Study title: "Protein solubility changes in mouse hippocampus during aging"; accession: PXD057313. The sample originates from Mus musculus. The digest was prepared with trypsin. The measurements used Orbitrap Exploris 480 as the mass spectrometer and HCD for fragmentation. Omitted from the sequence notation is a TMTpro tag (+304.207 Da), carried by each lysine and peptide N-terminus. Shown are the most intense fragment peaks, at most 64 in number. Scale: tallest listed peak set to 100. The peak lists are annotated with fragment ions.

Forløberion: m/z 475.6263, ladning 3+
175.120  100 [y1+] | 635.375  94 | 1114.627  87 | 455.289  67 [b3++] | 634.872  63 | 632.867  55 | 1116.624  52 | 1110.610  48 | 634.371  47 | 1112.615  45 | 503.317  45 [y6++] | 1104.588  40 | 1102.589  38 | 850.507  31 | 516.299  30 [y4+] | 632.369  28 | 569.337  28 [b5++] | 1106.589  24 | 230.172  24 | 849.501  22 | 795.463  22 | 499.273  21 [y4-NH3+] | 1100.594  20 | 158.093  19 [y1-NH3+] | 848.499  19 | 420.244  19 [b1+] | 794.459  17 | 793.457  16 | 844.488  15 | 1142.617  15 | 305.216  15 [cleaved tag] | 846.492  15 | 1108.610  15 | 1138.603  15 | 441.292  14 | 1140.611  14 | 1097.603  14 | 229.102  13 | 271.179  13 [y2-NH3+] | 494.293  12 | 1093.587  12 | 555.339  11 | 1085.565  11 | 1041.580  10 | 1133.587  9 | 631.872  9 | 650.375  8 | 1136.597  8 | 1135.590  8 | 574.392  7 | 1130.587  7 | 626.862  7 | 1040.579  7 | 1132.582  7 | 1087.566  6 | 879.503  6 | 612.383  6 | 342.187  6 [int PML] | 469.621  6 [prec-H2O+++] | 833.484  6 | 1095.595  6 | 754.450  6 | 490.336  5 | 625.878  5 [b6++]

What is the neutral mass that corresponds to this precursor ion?
The calculation (m/z − 1.00728) × 3 returns 1423.857 Da.

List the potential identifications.
1. DGKPMLR, fairly high